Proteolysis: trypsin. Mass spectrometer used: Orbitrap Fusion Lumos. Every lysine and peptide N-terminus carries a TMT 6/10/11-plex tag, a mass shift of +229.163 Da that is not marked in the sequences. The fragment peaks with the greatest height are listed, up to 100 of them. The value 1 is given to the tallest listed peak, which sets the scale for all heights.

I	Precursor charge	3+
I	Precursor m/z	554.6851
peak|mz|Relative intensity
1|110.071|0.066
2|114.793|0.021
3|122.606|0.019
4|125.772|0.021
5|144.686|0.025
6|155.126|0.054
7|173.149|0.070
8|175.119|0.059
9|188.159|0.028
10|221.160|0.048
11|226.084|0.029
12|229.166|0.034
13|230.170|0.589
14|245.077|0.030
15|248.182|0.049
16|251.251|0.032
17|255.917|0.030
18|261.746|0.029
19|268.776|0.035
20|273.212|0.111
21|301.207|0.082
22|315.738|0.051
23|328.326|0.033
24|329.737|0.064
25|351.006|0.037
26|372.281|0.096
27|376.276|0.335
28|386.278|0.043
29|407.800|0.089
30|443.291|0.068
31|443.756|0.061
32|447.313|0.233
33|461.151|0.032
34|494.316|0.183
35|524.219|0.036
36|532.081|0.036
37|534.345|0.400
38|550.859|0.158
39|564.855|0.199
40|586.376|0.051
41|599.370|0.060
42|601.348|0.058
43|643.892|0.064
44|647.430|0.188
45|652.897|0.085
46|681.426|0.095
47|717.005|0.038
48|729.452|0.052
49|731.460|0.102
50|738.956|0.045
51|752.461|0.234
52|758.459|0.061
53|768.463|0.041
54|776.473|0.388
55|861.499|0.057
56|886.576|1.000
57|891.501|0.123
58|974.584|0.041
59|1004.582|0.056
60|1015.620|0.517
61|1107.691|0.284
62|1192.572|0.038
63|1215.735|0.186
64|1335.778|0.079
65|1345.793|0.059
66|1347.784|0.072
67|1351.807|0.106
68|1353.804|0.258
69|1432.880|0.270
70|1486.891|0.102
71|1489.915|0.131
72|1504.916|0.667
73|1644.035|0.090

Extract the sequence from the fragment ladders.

Precursor m/z = 554.6851, charge = 3+, neutral mass = 1661.033 Da.

y series read C-terminus first; origin at water plus a proton (19.018):
y1 376.276: +357.258 = K(+229.16)
y2 447.313: +71.037 = A
y3 534.345: +87.032 = S
y4 647.430: +113.085 = L/I
y5 776.473: +129.043 = E
y6 891.501: +115.028 = D
y7 1004.582: +113.081 = L/I
What is left from the last y ion to MH+: 657.46 = a gap consistent with A + K(+229.16), after taking off the terminal +229.16

b series | from N-terminus | start H+ (1.007):
b1 301.207: +300.200 = A with the terminal +229.16
b ion 886.576: +585.369 = an unresolved gap
b ion 1015.620: +129.044 = E
b ion 1215.735: +200.115 = a gap consistent with L/I + S, or T + V
How far from the last b ion to MH+ minus water? 428.30 = a gap consistent with A + K(+229.16)

The complement of y 1004.582 lies 357.26 from b 301.207: K(+229.16)

AKLDELSAK, calculated mass 1661.033 Da, is the peptide that was matched. Note that the steps do not separate L from I.

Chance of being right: 0.99
Interpreted peaks:
376.276 → y_1
447.313 → y_2
534.345 → y_3
647.430 → y_4
776.473 → y_5
891.501 → y_6
1004.582 → y_7
681.426 → y_8^2
301.207 → b_1
329.737 → b_2^2
386.278 → b_3^2
886.576 → b_4
1015.620 → b_5
564.855 → b_6^2
1215.735 → b_7
643.892 → b_8^2
758.459 → y_5-18
599.370 → b_7-18^2
273.212 → a_1
245.077 → internal DE
586.376 → internal KLD
230.170 → cleaved tag